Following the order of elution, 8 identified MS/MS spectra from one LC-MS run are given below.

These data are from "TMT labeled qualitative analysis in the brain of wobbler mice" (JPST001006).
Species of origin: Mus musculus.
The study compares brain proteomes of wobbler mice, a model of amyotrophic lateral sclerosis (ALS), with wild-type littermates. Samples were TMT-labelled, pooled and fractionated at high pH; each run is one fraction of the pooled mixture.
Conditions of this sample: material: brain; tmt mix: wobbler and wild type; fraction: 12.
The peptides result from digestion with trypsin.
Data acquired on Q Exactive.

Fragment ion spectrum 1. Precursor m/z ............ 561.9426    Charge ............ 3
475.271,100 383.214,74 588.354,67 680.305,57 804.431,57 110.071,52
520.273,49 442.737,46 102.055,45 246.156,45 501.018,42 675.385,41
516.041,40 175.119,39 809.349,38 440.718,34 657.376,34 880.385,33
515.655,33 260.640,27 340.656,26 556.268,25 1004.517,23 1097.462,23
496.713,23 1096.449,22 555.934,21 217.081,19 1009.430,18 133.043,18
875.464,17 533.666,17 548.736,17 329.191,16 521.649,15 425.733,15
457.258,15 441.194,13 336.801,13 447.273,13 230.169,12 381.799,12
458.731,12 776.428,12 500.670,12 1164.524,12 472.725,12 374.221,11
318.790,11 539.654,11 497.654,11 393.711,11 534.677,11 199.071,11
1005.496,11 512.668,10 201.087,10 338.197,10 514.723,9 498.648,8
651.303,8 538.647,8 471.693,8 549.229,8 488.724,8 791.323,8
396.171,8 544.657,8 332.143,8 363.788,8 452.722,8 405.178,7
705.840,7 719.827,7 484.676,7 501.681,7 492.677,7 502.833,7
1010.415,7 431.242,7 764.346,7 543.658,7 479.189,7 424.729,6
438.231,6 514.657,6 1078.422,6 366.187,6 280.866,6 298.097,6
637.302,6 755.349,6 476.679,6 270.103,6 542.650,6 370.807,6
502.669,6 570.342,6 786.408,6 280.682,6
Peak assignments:
ion	m/z
y1 +R	175.119
y2 +A	246.156
y3 +H	383.214
y4 +H	520.273
y4++	260.640
y5 +C[Carbamidomethyl]	680.305
y5++	340.656
y6 +E	809.349
y6++	405.178
y7 +A	880.385
y8 +E	1009.430
y9 +S	1096.449
y9++	548.736
b2 +[TMT6plex]-GS	374.221
b3 +T	475.271
b4 +I	588.354
b5 +S	675.385
b6 +E	804.431
b7 +A	875.464
b8 +E	1004.517
b9 +C[Carbamidomethyl]	1164.524
b10++ +H	651.303
b11++ +H	719.827
b12++ +A	755.349
y3-NH3	366.187
y5-NH3++	332.143
y6-H2O	791.323
y6-H2O++	396.171
b3-H2O	457.258
b4-H2O	570.342
b5-H2O	657.376
b6-H2O	786.408
a3	447.273
precursor-H2O+++	555.934
precursor-NH3+++	556.268
SE-H2O internal	199.071
EA internal	201.087
SE internal	217.081
C[Carbamidomethyl]H-CO internal	270.103
C[Carbamidomethyl]H internal	298.097
immonium E	102.055
immonium H	110.071
immonium C(cam)	133.043
whole tag	230.169
Rank 1: [TMT6plex]-GSTISEAEC[Carbamidomethyl]HHAR
Probability: 0.99
Modified residues: a TMT 6/10/11-plex tag on the N-terminus and carbamidomethylation on C9
Theoretical neutral mass: 1682.7998 Da
Mass error: +3.7 ppm
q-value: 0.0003
Residues whose order the peaks leave open: G1-S2

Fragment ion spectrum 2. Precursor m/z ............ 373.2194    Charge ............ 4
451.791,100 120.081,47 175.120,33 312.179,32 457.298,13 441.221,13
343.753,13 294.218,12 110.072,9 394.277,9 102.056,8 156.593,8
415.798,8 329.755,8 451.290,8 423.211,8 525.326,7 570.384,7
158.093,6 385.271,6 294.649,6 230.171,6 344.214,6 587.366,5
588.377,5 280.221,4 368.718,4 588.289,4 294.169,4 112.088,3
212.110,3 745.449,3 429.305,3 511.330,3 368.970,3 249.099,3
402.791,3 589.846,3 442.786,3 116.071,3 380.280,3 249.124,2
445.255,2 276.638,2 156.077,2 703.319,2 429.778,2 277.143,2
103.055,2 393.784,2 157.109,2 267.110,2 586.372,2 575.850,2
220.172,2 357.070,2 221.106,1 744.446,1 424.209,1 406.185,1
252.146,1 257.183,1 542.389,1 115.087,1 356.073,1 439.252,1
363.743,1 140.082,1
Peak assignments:
ion	m/z
y1 +R	175.120
y2 +H	312.179
y2++	156.593
y3 +E	441.221
y4 +F	588.289
y4++	294.649
y5 +D	703.319
b1++ +[TMT6plex]-K[TMT6plex]	294.218
b2++ +V	343.753
b3++ +T	394.277
b4++ +D	451.791
b5++ +F	525.326
b6++ +E	589.846
b7+++ +H	439.252
y1-H2O	157.109
y1-NH3	158.093
y2-H2O	294.169
y3-H2O	423.211
y3-H2O++	212.110
b3-H2O++	385.271
b4-H2O++	442.786
precursor-H2O++++	368.718
EH-H2O internal	249.099
EH internal	267.110
immonium E	102.056
immonium H	110.072
immonium R-NH3	112.088
immonium F	120.081
whole tag	230.171
precursor-H2O++++ isotope	368.970
Rank 1: [TMT6plex]-K[TMT6plex]VTDFEHR
Probability: 0.99
Modified residues: a TMT 6/10/11-plex tag on the N-terminus and a TMT 6/10/11-plex tag on K1
Theoretical neutral mass: 1488.8455 Da
Mass error: +2.0 ppm
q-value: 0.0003
Residues whose order the peaks leave open: none

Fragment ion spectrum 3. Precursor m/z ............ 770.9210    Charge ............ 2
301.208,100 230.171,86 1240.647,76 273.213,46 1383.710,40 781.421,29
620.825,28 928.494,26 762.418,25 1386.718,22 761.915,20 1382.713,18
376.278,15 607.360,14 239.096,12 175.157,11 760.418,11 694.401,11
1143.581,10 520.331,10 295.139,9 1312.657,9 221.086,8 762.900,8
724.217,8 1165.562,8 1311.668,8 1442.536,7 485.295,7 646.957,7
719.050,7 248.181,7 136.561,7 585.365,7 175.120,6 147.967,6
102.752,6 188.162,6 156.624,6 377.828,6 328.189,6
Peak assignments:
ion	m/z
y1 +K[TMT6plex]	376.278
y3 +GS	520.331
y4 +S	607.360
y5 +S	694.401
y6 +S	781.421
y7 +F	928.494
y9 +SQ	1143.581
y10 +P	1240.647
y10++	620.825
b1 +[TMT6plex]-A	301.208
b3 +PS	485.295
b5 +QF	760.418
b10	1165.562
a1	273.213
precursor-H2O++	761.915
precursor-NH3++	762.418
whole tag	230.171
Rank 1: [TMT6plex]-APSQFSSSGSK[TMT6plex]
Probability: 0.99
Modified residues: a TMT 6/10/11-plex tag on the N-terminus and a TMT 6/10/11-plex tag on K11
Theoretical neutral mass: 1539.8299 Da
Mass error: -1.6 ppm
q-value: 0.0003
Residues whose order the peaks leave open: G9-S10

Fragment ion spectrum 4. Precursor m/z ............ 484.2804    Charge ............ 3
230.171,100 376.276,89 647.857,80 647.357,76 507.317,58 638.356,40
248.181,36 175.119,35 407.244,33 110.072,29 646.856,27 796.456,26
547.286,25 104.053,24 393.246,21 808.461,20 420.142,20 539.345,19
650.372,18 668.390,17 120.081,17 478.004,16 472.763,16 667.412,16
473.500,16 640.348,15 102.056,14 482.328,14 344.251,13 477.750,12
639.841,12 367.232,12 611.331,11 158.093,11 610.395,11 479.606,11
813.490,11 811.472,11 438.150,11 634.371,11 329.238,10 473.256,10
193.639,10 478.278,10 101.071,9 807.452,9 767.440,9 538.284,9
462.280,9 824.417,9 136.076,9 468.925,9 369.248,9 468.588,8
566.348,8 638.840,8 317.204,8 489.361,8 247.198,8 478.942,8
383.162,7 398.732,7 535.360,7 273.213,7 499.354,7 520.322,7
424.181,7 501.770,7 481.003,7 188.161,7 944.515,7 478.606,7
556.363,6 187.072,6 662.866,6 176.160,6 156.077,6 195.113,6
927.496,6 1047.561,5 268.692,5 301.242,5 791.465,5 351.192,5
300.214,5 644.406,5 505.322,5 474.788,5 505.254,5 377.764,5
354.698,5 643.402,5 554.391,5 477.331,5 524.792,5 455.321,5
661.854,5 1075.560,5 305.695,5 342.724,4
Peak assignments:
ion	m/z
y1 +K[TMT6plex]	376.276
y2 +M	507.317
y3 +M	638.356
y5 +GE	824.417
b1++ +[TMT6plex]-R	193.639
b2 +L	499.354
b4++ +QG	342.724
b5 +E	813.490
b5++	407.244
b6 +M	944.515
b6++	472.763
b7 +M	1075.560
b7++	538.284
y7-H2O	1047.561
b2-NH3	482.328
b3-NH3	610.395
b3-NH3++	305.695
b4-NH3	667.412
b5-NH3	796.456
b5-NH3++	398.732
b6-NH3	927.496
precursor-H2O+++	478.278
precursor-NH3+++	478.606
immonium Q	101.071
immonium E	102.056
immonium M	104.053
whole tag	230.171
precursor-NH3+++ isotope	478.942
Rank 1: [TMT6plex]-RLQGEMMK[TMT6plex]
Probability: 0.99
Modified residues: a TMT 6/10/11-plex tag on the N-terminus and a TMT 6/10/11-plex tag on K8
Theoretical neutral mass: 1449.8202 Da
Mass error: -0.6 ppm
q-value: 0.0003
Residues whose order the peaks leave open: none

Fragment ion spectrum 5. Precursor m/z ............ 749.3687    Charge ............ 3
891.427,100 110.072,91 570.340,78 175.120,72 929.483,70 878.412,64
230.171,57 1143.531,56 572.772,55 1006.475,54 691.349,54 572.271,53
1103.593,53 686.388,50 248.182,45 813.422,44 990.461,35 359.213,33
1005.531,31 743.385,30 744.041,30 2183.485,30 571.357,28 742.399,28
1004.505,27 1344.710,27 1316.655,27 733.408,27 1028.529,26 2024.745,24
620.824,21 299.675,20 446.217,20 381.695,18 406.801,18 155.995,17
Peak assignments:
ion	m/z
y1 +R	175.120
y7	878.412
y8 +Q	1006.475
y9 +H	1143.531
y9++	572.271
b5	691.349
b7 +AE	891.427
b8 +L	1004.505
b9 +V	1103.593
b10++ +H	620.824
immonium H	110.072
whole tag	230.171
y9++ isotope	572.772
Rank 1: [TMT6plex]-SSTADAELVHQNGQEFQR
Probability: 0.90
Modified residues: a TMT 6/10/11-plex tag on the N-terminus
Theoretical neutral mass: 2245.0926 Da
Mass error: -3.7 ppm
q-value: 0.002
Residues whose order the peaks leave open: S1-D5, A6-E7, N12-Q17

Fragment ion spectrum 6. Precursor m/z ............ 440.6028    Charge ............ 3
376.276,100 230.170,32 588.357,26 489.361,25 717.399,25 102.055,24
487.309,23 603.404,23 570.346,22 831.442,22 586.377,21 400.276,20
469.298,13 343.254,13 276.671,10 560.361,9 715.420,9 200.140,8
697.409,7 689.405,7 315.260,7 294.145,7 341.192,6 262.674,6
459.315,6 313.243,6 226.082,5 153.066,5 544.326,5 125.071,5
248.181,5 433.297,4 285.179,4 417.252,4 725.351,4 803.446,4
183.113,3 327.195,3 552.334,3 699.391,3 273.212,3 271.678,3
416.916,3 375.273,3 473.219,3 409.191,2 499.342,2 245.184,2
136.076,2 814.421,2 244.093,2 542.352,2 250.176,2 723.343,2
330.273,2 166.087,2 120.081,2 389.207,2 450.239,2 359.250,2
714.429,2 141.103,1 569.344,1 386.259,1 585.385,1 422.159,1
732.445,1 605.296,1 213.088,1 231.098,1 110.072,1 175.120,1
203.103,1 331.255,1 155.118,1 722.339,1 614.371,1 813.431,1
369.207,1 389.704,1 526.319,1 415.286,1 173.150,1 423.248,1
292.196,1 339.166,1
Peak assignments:
ion	m/z
y1 +K[TMT6plex]	376.276
y2 +L	489.361
y2++	245.184
y3 +N	603.404
y4 +E	732.445
y5++ +T	417.252
b1 +[TMT6plex]-I	343.254
b2 +G	400.276
b3 +S	487.309
b4 +T	588.357
b5 +E	717.399
b6 +N	831.442
y1-NH3	359.250
y3-NH3	586.377
y4-H2O	714.429
y4-NH3	715.420
b3-H2O	469.298
b4-H2O	570.346
b5-H2O	699.391
b6-H2O	813.431
b6-NH3	814.421
a1	315.260
a3	459.315
a4	560.361
a5	689.405
a6	803.446
TE-CO internal	203.103
TE-H2O internal	213.088
EN-H2O internal	226.082
TE internal	231.098
EN internal	244.093
immonium E	102.055
whole tag	230.170
Rank 1: [TMT6plex]-IGSTENLK[TMT6plex]
Probability: 0.99
Modified residues: a TMT 6/10/11-plex tag on the N-terminus and a TMT 6/10/11-plex tag on K8
Theoretical neutral mass: 1318.7862 Da
Mass error: +0.3 ppm
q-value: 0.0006
Residues whose order the peaks leave open: none

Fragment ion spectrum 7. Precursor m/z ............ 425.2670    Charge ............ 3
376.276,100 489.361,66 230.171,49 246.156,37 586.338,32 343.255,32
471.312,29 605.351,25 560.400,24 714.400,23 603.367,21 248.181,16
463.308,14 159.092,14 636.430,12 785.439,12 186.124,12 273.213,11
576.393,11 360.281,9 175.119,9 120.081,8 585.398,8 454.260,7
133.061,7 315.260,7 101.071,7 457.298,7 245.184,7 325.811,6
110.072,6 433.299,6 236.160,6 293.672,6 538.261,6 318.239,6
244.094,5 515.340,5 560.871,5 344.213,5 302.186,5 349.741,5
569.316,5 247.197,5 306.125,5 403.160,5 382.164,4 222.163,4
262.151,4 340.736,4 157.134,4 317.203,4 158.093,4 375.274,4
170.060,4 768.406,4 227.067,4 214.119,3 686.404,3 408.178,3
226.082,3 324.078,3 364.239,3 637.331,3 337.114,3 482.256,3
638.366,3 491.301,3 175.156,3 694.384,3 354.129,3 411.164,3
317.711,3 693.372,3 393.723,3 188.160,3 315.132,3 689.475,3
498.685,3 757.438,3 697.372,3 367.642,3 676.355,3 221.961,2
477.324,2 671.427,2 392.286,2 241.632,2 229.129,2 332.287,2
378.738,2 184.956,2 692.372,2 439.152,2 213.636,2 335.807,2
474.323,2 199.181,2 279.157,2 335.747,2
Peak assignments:
ion	m/z
y1 +K[TMT6plex]	376.276
y2 +L	489.361
y2++	245.184
y3 +A	560.400
b1 +[TMT6plex]-L	343.255
b2 +Q	471.312
b3 +D	586.338
b4 +Q	714.400
b5 +A	785.439
y4-NH3	671.427
b3-NH3	569.316
b4-NH3	697.372
b5-NH3	768.406
a1	315.260
a4	686.404
a5	757.438
DQA internal	315.132
immonium Q	101.071
whole tag	230.171
Rank 1: [TMT6plex]-LQDQALK[TMT6plex]
Probability: 0.95
Modified residues: a TMT 6/10/11-plex tag on the N-terminus and a TMT 6/10/11-plex tag on K7
Theoretical neutral mass: 1272.7807 Da
Mass error: -1.2 ppm
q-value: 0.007
Residues whose order the peaks leave open: none

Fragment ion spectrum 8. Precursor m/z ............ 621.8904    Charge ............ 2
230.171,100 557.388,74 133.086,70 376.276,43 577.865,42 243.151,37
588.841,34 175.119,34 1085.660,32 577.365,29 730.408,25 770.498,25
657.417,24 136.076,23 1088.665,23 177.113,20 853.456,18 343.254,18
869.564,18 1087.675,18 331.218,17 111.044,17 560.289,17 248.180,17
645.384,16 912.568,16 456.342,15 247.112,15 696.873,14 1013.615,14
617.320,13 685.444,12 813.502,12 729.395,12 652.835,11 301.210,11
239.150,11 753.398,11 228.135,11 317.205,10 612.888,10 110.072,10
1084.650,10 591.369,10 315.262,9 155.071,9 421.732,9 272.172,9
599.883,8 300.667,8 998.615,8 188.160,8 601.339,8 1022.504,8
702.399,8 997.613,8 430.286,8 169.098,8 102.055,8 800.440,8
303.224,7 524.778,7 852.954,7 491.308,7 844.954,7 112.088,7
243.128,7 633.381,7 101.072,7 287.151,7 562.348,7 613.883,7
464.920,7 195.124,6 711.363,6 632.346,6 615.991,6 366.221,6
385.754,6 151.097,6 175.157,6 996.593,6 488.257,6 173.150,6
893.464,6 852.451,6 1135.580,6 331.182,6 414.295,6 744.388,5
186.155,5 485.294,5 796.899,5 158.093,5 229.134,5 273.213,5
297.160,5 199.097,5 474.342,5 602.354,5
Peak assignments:
ion	m/z
y1 +R	175.119
y6	685.444
y7 +Q	813.502
y8 +V	912.568
b1 +[TMT6plex]-T	331.218
b2 +V	430.286
b4 +QV	657.417
b5 +I	770.498
b6 +V	869.564
b7 +Q	997.613
y1-NH3	158.093
y2-NH3	229.134
a1	303.224
precursor-H2O++	612.888
immonium Q	101.072
immonium R-NH3	112.088
whole tag	230.171
b7 isotope	998.615
Rank 1: [TMT6plex]-TVQVIVQAR
Probability: 0.90
Modified residues: a TMT 6/10/11-plex tag on the N-terminus
Theoretical neutral mass: 1241.7659 Da
Mass error: +0.3 ppm
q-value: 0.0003
Residues whose order the peaks leave open: none